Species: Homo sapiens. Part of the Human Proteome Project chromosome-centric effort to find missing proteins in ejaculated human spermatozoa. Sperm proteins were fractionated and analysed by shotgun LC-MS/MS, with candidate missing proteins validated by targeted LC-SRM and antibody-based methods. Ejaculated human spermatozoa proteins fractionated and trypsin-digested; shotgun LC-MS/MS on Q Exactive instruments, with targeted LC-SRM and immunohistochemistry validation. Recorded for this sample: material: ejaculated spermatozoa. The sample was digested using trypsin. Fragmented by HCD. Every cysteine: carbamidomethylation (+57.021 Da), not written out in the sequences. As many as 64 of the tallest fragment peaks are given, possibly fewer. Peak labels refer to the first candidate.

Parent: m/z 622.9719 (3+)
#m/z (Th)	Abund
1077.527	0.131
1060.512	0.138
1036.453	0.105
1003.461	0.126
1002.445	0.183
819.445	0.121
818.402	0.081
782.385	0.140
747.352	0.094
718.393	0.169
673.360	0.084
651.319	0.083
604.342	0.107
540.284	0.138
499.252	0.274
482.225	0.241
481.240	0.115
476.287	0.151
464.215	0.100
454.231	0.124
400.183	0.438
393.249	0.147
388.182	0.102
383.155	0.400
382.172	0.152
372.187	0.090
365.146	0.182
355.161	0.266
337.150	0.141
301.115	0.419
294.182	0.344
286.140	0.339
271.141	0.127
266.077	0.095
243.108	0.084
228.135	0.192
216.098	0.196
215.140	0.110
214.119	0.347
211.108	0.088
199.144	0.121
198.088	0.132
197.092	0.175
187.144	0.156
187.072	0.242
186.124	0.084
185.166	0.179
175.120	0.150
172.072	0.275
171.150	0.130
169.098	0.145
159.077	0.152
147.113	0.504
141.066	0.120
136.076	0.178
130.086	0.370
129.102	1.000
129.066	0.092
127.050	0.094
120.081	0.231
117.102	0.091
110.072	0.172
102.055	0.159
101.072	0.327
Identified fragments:
| m/z | ion |
|---|---|
| 147.113 | y1 +K |
| 294.182 | y2 +F |
| 393.249 | y3 +V |
| 540.284 | y4 +M[Oxidation] |
| 782.385 | y6 +NQ |
| 214.119 | b2 +VN |
| 271.141 | b3 +G |
| 400.183 | b4 +E |
| 499.252 | b5 +V |
| 129.102 | y1-H2O |
| 130.086 | y1-NH3 |
| 476.287 | y4-CH4SO |
| 604.342 | y5-CH4SO |
| 651.319 | y5-NH3 |
| 718.393 | y6-CH4SO |
| 1077.527 | y10-CH4SO |
| 818.402 | y15-H2O^2+ |
| 197.092 | b2-NH3 |
| 382.172 | b4-H2O |
| 383.155 | b4-NH3 |
| 481.240 | b5-H2O |
| 482.225 | b5-NH3 |
| 186.124 | a2 |
| 372.187 | a4 |
| 286.140 | internal-GEV |
| 301.115 | internal-NGE |
| 101.072 | imm. Q |
| 102.055 | imm. E |
| 120.081 | imm. F |
Match: VNGEVVQSGNTNQM[Oxidation]VFK
Estimated confidence: firm, 99%
Lower-ranked matches: none close
Monoisotopic mass: 1865.8942 Da; Intensity explained: 59%; Precursor neutral mass: 1865.894 Da; Order not fixed by the main ion series: V1-N2, V6-T11, N12-Q13